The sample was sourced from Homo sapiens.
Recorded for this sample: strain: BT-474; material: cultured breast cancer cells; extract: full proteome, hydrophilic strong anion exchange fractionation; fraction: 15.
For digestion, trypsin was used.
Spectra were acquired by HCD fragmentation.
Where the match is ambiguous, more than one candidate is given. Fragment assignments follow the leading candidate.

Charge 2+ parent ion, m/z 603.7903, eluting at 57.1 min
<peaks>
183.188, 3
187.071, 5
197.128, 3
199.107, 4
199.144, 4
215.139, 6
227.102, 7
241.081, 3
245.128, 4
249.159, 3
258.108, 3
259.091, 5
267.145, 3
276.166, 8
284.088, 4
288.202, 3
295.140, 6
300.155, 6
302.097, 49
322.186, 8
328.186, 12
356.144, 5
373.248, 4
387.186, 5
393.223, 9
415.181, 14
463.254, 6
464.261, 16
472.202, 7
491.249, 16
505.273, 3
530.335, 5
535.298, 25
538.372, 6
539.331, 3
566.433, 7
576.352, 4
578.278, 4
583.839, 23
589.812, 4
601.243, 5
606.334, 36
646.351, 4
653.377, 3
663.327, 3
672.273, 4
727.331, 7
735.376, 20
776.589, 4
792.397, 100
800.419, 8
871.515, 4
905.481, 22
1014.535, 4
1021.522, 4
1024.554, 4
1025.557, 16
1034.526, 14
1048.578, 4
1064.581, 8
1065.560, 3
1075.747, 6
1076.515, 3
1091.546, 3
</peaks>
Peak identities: {"internal GE": 187.071, "internal GEA": 258.108, "b2-H2O": 284.088, "internal ELG": 300.155, "b2": 302.097, "y2": 322.186, "a3": 387.186, "y3": 393.223, "b3": 415.181, "y4": 464.261, "b4": 472.202, "y5": 535.298, "b5": 601.243, "y6": 606.334, "y7": 735.376, "y8": 792.397, "y9": 905.481, "y10": 1034.526}
Peptide: [Carbamyl]-EELGEAAAAFR
Assignment confidence: confident
Modified residues: carbamylation on the N-terminus
Calculated mass: 1205.5677 Da
Error: -1.3 ppm
Share of listed intensity explained: 58%
Taxon: Homo sapiens
Precursor neutral mass: 1205.566 Da